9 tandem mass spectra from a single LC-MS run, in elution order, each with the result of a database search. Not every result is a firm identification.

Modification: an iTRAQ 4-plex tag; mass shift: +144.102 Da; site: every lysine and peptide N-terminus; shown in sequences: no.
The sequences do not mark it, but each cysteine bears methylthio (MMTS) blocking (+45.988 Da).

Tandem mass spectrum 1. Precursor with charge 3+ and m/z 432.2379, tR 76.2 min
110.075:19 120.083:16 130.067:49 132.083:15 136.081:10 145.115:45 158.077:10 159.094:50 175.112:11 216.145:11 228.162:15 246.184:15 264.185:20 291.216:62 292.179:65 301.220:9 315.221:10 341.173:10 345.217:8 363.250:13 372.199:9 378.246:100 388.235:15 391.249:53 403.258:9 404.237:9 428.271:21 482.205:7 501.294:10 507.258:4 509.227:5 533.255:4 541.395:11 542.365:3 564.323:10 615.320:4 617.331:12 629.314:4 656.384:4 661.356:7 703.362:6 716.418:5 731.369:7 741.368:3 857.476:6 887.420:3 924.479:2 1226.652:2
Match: FVPENWSK
Probability: 85%
Not ruled out: other [15%]
Formula: C56[13C]6H91N13[15N]2O15
Mass error: -3.3 ppm
Species: Acidithiobacillus ferrooxidans
Annotation: 291.216 is y1 | 378.246 is y2 | 564.323 is y3 | 292.179 is b1 | 391.249 is b2 | 617.331 is b4 | 264.185 is a1 | 363.250 is a2 | 120.083 is imm(F) | 159.094 is imm(W)

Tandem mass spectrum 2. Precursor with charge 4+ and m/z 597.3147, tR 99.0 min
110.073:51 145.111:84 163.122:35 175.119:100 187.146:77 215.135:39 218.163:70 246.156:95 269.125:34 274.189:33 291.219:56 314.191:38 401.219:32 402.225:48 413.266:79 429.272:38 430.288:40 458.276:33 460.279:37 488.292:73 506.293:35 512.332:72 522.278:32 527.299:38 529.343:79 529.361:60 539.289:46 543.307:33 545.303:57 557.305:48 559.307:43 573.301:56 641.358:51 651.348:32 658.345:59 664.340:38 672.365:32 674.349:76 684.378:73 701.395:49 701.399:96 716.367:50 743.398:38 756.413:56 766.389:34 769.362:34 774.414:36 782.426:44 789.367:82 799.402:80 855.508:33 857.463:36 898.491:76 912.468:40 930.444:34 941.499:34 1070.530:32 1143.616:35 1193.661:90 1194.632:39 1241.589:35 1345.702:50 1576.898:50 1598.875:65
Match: none found

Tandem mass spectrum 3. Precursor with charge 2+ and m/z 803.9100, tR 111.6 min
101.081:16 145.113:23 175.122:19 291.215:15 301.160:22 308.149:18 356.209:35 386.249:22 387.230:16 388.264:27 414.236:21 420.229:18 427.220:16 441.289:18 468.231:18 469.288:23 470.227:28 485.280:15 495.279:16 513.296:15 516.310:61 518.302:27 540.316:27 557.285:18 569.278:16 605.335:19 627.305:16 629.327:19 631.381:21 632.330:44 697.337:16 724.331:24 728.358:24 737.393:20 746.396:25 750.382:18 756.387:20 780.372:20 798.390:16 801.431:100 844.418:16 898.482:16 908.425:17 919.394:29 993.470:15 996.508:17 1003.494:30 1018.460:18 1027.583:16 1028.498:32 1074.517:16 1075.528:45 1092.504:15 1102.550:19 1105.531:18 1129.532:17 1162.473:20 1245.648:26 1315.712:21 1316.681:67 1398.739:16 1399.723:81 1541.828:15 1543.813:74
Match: unknown

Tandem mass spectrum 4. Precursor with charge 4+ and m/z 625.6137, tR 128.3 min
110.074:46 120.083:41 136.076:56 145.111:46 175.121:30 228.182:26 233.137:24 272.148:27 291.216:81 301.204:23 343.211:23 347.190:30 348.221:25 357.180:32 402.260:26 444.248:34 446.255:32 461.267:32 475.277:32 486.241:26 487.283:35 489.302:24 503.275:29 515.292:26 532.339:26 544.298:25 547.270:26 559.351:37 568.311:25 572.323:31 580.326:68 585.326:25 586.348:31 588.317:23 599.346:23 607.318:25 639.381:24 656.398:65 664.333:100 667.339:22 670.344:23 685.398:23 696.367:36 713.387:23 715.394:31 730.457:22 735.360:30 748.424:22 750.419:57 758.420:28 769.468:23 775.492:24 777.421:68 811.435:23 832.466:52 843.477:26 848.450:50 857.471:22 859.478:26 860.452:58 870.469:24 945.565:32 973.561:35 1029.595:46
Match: SDRPLFLPQKPYLPLGTLR
Probability: 70%
Not ruled out: other [30%]
Annotation: 175.121 is y1 | 559.351 is y5 | 656.398 is y6 | 1029.595 is y9 | 503.275 is b3 | 973.561 is b7 | 487.283 is b7++ | 685.398 is b15+++ | 639.381 is y6-NH3 | 486.241 is b3-NH3 | 696.367 is b5-NH3 | 857.471 is b12-NH3++ | 475.277 is a3 | 945.565 is a7 | 120.083 is imm(F) | 136.076 is imm(Y)

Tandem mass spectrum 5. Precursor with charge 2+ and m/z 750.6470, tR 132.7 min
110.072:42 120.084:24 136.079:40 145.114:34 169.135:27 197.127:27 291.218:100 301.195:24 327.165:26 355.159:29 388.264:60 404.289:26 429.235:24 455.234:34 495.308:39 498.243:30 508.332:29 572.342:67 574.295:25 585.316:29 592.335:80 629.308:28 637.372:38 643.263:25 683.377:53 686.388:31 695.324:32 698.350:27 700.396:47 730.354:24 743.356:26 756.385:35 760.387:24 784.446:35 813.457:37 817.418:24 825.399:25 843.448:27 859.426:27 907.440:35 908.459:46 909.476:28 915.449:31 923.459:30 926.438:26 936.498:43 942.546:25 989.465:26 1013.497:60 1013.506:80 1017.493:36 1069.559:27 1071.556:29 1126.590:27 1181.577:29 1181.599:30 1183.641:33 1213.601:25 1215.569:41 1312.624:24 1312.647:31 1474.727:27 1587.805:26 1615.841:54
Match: no peptide assigned

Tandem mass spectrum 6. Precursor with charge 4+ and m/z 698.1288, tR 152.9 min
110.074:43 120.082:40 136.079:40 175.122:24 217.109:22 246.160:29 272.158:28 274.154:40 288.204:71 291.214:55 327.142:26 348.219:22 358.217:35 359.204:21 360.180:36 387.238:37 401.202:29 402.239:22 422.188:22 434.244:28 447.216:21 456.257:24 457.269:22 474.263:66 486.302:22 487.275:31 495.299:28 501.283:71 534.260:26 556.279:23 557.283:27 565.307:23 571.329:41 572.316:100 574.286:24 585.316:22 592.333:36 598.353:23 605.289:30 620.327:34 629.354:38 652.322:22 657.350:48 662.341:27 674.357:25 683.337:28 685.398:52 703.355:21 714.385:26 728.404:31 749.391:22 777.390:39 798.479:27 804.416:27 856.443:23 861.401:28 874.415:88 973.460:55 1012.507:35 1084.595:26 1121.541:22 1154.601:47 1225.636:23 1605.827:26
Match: not identified

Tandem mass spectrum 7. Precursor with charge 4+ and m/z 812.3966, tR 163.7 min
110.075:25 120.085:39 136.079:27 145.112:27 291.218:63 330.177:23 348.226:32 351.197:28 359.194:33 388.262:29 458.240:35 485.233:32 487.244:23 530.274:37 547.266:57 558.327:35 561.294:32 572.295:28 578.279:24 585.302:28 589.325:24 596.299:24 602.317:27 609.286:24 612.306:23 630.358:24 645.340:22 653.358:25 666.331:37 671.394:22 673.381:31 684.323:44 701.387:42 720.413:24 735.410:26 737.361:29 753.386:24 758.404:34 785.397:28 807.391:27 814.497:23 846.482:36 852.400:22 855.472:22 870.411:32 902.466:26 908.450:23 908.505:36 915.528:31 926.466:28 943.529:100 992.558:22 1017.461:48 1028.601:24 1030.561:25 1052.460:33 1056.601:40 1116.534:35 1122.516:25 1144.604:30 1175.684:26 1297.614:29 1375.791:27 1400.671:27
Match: RIGTELELFSIQEDAGGGLVFWHPMGSR
Probability: 90%
Formula: C143[13C]3H224N39[15N]O42S
Mass error: -25.9 ppm
Species: Acidithiobacillus ferrooxidans
Annotation: 547.266 is y5 | 684.323 is y6 | 870.411 is y7 | 1017.461 is y8 | 1116.534 is y9 | 1400.671 is y13 | 737.361 is y27++++ | 814.497 is b6 | 943.529 is b7 | 1056.601 is b8 | 852.400 is y7-H2O | 915.528 is a7

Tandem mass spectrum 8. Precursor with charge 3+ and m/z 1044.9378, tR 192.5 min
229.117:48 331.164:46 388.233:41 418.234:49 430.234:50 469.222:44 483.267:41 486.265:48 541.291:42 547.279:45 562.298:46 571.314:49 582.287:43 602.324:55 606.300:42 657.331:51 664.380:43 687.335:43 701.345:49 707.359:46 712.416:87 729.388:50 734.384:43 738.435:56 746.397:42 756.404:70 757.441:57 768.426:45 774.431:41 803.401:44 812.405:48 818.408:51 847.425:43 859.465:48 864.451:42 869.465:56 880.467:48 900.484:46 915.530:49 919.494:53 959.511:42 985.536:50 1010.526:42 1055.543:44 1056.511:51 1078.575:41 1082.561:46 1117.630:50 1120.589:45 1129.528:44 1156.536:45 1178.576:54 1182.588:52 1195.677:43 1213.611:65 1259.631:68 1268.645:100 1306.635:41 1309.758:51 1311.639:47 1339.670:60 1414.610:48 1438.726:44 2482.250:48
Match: no peptide assigned

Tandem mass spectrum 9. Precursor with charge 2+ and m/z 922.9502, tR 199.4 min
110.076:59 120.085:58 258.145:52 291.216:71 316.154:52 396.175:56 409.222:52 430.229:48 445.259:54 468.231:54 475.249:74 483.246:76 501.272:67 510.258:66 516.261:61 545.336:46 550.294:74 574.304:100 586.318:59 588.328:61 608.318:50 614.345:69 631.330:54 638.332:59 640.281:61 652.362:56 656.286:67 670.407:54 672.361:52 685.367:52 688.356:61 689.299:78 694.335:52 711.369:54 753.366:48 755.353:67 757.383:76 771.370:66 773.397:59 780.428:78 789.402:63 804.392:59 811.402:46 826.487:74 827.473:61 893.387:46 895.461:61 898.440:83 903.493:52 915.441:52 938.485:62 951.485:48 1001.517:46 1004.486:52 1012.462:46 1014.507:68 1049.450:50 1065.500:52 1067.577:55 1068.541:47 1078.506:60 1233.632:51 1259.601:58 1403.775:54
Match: no reliable match

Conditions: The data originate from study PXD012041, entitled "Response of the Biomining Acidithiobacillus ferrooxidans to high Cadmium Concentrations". The sample comes from Acidithiobacillus ferrooxidans ATCC 53993. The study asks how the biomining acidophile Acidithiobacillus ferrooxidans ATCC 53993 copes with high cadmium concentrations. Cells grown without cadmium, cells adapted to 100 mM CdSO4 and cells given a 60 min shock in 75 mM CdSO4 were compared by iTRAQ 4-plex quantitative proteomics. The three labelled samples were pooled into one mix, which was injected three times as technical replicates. Sample details: strain: ATCC 53993; material: cells; itraq mix: control (114), adapted to 100 mM CdSO4 (115), 60 min shock in 75 mM CdSO4 (116). Digestion enzyme: trypsin. These spectra were measured on TripleTOF 5600.